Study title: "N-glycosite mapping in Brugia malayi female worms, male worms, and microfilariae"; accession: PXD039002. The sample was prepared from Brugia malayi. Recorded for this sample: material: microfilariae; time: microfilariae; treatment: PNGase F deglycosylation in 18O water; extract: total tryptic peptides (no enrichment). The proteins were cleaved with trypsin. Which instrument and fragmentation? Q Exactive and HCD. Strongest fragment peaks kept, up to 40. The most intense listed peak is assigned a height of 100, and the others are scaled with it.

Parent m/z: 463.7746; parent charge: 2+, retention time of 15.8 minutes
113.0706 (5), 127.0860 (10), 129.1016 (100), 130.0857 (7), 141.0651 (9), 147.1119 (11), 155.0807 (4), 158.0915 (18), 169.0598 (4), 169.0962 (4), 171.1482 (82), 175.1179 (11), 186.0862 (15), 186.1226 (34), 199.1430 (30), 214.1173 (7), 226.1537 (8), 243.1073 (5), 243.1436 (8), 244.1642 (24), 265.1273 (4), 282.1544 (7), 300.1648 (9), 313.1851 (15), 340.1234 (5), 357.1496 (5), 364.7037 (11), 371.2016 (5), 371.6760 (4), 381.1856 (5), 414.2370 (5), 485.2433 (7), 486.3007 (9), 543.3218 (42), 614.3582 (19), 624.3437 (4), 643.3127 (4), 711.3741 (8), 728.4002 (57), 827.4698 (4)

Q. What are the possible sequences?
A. VVNAGGGKPK
Certainty: 99%

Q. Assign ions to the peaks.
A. 129.1016 y1-H2O; 130.0857 y1-NH3; 147.1119 y1; 158.0915 internal NA-CO; 171.1482 a2; 186.0862 internal NA; 186.1226 internal GK; 199.1430 b2; 214.1173 internal VN; 226.1537 y2-H2O; 243.1073 internal NAG; 243.1436 internal GGK; 244.1642 y2; 300.1648 internal GGGK; 313.1851 b3; 364.7037 y8^2; 414.2370 y9^2; 486.3007 y5; 543.3218 y6; 614.3582 y7; 711.3741 y8-NH3; 728.4002 y8; 827.4698 y9

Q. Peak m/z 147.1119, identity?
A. m/z 147.1119 corresponds to y1, i.e. the last residue (K), charge 1+.

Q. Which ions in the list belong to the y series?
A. y1, y2, y5, y6, y7, y8 and y9.